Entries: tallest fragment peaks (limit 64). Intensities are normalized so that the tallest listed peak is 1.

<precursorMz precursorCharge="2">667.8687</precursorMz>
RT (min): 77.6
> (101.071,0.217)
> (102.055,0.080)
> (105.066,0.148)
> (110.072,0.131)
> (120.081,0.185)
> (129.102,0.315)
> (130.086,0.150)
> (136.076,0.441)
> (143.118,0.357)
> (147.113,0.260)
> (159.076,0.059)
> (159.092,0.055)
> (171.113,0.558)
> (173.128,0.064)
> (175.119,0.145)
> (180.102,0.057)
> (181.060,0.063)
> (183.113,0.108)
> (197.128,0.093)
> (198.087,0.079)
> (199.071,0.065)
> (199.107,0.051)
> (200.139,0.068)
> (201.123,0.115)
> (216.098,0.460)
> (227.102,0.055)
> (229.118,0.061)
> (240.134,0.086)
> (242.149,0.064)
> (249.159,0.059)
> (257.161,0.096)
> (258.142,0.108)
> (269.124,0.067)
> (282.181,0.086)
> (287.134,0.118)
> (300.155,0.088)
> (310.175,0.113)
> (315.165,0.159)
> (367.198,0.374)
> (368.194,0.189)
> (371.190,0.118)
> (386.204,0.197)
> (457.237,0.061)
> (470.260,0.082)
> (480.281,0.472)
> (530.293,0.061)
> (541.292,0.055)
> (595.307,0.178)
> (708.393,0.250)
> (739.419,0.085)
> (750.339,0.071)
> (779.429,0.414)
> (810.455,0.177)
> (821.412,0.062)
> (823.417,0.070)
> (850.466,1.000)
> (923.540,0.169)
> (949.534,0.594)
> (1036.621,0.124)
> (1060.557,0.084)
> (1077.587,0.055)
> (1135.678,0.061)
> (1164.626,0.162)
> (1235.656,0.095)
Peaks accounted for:
mz,ion
101.07,imm. Q
129.10,y1-H2O
130.09,y1-NH3
136.08,imm. Y
143.12,a2
147.11,y1
159.08,AS internal
171.11,b2
198.09,SQ-H2O internal
201.12,LD-CO internal
216.10,SQ internal
229.12,LD internal
240.13,b3-H2O
242.15,VAA internal
258.14,b3
269.12,ASQ-H2O internal
287.13,ASQ internal
300.16,ALD internal
310.18,y2
315.17,SQV internal
367.20,y3
368.19,b4-H2O
371.19,AALD internal
386.20,b4
480.28,y4
530.29,y10-H2O++
595.31,y5
708.39,y6
779.43,y7
850.47,y8
949.53,y9
1060.56,y10-NH3
1077.59,y10
1164.63,y11
1235.66,y12
Top candidate: VASQVAALDIGYK [99%]
Modified residues: none
Elemental formula: C60H99N15O19
Precursor error: -1.0 ppm
Explained intensity: 76%
Measured neutral mass: 1333.723 Da

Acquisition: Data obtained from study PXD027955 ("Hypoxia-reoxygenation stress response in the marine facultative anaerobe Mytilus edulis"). Sample origin: Mytilus edulis. Sample details: material: digestive gland mitochondria; extract: phosphoprotein enrichment; treatment: normoxic control. Peptides were generated by digestion with trypsin. The peptides were measured on Q Exactive.